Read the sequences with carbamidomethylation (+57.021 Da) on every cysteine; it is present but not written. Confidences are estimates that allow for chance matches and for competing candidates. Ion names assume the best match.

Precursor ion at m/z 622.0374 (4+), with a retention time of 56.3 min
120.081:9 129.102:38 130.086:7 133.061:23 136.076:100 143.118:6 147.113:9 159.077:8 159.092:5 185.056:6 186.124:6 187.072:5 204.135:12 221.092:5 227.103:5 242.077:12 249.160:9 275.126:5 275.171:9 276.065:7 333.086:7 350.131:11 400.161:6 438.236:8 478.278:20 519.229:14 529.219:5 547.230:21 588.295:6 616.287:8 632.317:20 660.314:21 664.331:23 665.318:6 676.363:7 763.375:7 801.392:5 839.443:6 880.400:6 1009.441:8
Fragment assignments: 147.113 (y1+); 204.135 (y2+); 275.171 (y3+); 438.236 (y4+); 664.331 (y6+); 801.392 (y7+); 547.230 (b4+); 660.314 (b5+); 880.400 (b7+); 1009.441 (b8+); 129.102 (y1-H2O+); 130.086 (y1-NH3+); 186.124 (y2-H2O+); 529.219 (b4-H2O+); 632.317 (a5+); 159.077 (GE-CO internal); 187.072 (GE internal); 221.092 (YG internal); 227.103 (PE internal); 275.126 (HH internal); 400.161 (FDH internal); 120.081 (immonium F); 136.076 (immonium Y)
First choice: CRETIYGEYIFDHHPEYAGK
Match confidence: firm
Lower-ranked matches: none
Modified residues: only the fixed ones; Calculated monoisotopic mass: 2484.1168 Da; Precursor error: +1.5 ppm; Matched intensity: 68%; Backbone bonds with an ion: 10 of 19; Stretches of unproven order: C1-T4, Y6-G7, Y9-H13, P15-E16

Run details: The sample derives from Treponema denticola ATCC 35405. Label-free proteomics of Treponema denticola outer membrane vesicles and cellular fractions to localise outer membrane proteins and lipoproteins. Whole cell samples are compared with other fractions across replicates. The sample: strain: ATCC 35405. Digestion of the proteins employed trypsin. The instrument was Q Exactive, and the fragmentation method was HCD.